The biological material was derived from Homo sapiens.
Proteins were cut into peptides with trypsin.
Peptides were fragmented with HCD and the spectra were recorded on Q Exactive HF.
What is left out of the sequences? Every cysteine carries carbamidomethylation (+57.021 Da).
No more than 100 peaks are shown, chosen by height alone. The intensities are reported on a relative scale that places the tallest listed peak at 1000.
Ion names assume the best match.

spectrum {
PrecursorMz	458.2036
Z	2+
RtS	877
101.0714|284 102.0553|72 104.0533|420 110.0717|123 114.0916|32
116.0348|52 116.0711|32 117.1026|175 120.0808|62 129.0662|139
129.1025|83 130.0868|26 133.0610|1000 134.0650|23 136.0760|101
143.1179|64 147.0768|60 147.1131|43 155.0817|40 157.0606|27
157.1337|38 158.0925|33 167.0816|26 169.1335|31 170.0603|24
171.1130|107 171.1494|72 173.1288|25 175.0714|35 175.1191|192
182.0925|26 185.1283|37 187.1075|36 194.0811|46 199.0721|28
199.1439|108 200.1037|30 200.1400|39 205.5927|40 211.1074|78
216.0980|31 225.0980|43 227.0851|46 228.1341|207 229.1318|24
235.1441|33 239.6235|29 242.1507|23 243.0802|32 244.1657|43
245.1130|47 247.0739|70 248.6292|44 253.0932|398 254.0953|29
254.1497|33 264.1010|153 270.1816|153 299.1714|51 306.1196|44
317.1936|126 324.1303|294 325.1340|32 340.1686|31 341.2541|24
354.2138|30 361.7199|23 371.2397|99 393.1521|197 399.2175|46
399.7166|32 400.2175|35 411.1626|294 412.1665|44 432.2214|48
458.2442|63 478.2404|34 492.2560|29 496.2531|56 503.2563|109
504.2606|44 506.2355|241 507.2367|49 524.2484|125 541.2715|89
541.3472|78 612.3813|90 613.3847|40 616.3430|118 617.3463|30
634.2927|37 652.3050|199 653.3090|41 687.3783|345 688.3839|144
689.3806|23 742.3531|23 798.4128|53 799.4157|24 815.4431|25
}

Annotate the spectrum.
- y1 +N, 133.0610
- y2 +M, 264.1010
- b2 +DH, 253.0932
- b3 +A, 324.1303
- b4 +S, 411.1626
- b5 +I, 524.2484
- b6 +Q, 652.3050
- y1-NH3, 116.0348
- y2-NH3, 247.0739
- b3-H2O, 306.1196
- b4-H2O, 393.1521
- b5-H2O, 506.2355
- b6-H2O, 634.2927
- a2, 225.0980
- a5, 496.2531
- int(IQ), 242.1507
- int(ASIQ), 400.2175
- imm Q, 101.0714
- imm M, 104.0533
- imm H, 110.0717
- y1 isotope, 134.0650
- b2 isotope, 254.0953
- b3 isotope, 325.1340
- b4 isotope, 412.1665
- b5-H2O isotope, 507.2367
- b6 isotope, 653.3090

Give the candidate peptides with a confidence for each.
* DHASIQMN [0.99]